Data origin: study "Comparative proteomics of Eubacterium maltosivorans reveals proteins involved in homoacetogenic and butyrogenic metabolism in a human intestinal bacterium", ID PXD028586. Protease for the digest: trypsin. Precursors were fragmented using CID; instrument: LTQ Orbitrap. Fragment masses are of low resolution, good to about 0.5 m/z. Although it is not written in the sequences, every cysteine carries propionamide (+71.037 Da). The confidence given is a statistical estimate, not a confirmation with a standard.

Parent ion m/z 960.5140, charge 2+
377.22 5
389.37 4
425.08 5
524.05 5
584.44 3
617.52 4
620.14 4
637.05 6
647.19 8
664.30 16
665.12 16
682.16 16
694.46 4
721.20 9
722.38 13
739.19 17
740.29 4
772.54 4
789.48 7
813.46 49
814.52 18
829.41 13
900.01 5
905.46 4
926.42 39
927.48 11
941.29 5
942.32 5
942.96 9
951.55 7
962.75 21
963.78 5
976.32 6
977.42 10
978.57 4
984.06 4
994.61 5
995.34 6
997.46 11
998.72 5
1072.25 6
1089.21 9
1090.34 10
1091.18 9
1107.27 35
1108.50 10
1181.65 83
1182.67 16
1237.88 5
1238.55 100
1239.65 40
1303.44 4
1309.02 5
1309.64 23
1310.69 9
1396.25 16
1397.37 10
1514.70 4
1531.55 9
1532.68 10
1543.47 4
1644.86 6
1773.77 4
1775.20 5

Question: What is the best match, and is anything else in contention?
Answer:
  VYNFSAGPSALPVEVLEK: 0.99

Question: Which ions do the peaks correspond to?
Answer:
y7	813.46
y8	926.42
y9	997.46
y11	1181.65
y12	1238.55
y13	1309.64
y15 2+	772.54
y16 2+	829.41
b3	377.22
b4	524.05
b6	682.16
b7	739.19
b11	1107.27
b13	1303.44
b15	1531.55
b16	1644.86
b17	1773.77
b6-H2O	664.30
b6-NH3	665.12
b7-H2O	721.20
b10-H2O	976.32
b10-NH3	977.42
b11-NH3	1090.34
b15-NH3	1514.70
precursor-H2O 2+	951.55
b7 M+1	740.29
y7 M+1	814.52
y8 M+1	927.48
b10-NH3 M+1	978.57
b11-NH3 M+1	1091.18
y11 M+1	1182.67
y12 M+1	1239.65
y13 M+1	1310.69
b15 M+1	1532.68

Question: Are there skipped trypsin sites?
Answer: Count: 0.

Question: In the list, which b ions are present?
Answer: b3, b4, b6, b7, b11, b13, b15, b16 and b17.

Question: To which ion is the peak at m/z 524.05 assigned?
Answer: The peak at m/z 524.05 belongs to b4, i.e. the first 4 residues (VYNF), charge 1+.